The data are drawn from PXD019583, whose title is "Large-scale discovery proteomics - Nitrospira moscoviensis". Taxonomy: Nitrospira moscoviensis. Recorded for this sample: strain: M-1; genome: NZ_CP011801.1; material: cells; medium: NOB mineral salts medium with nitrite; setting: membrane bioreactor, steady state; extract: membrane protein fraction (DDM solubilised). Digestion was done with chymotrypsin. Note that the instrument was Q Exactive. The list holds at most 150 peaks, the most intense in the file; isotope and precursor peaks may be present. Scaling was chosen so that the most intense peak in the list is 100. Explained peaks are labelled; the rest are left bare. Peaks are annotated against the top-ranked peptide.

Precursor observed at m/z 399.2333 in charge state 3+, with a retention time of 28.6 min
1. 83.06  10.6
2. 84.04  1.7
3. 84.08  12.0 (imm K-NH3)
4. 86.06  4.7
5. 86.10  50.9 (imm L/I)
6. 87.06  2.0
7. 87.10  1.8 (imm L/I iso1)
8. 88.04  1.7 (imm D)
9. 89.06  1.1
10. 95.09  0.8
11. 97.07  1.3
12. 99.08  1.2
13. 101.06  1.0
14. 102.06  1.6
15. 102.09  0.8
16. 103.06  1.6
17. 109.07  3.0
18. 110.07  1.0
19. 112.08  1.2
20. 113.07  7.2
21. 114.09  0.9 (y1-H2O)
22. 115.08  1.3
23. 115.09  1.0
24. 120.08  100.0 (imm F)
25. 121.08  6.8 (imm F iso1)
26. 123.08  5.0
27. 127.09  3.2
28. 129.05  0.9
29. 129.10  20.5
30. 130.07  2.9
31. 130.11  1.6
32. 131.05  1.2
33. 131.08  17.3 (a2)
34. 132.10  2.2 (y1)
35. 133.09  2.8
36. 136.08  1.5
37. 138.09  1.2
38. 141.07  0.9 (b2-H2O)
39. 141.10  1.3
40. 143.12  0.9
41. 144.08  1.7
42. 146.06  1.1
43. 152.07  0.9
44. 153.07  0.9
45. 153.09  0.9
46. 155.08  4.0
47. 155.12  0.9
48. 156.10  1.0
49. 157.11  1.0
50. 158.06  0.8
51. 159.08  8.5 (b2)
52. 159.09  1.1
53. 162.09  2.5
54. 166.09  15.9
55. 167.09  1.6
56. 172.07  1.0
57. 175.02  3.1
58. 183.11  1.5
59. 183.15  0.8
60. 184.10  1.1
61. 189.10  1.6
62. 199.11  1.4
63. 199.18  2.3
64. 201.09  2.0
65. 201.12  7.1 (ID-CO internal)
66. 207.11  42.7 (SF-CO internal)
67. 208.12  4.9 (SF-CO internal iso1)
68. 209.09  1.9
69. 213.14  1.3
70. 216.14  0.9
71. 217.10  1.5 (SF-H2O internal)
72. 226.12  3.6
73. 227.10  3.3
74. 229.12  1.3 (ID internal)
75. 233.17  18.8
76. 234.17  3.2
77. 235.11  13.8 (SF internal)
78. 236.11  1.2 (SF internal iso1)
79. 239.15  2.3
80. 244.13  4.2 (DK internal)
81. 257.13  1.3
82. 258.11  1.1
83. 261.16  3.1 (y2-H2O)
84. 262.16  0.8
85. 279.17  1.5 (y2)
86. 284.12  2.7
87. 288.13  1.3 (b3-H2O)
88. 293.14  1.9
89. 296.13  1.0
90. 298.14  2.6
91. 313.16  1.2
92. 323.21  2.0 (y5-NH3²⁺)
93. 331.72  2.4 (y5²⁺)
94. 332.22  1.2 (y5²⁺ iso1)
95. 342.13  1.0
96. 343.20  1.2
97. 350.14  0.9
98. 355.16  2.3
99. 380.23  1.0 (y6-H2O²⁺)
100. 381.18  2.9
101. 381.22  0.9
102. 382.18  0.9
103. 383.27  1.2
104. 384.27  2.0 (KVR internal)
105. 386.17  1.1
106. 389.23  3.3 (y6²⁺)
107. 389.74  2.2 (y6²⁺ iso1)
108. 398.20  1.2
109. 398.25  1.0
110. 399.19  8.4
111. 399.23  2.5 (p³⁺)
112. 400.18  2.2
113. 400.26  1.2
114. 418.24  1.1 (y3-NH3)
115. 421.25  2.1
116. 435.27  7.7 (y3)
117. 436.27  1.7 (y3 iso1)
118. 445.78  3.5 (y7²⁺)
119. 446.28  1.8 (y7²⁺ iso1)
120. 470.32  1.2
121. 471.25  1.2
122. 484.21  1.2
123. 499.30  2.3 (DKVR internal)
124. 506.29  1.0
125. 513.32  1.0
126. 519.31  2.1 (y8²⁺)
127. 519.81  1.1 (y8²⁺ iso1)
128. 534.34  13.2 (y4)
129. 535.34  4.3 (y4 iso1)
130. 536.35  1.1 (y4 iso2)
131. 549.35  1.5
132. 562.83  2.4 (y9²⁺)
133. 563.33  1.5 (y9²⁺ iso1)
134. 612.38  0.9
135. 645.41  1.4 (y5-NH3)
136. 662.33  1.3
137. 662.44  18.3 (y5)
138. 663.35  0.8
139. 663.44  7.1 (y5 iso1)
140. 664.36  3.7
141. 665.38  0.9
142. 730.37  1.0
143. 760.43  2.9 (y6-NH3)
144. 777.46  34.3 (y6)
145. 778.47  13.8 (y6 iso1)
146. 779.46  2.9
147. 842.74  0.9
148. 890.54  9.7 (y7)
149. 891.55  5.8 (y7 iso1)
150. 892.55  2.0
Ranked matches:
#1 ASFIDKVRFL, probability 0.99
Formula: C57H90N14O14; Calculated monoisotopic mass: 1194.6761 Da; Explained intensity: 65%; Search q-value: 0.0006; Order not shown by the fragments: none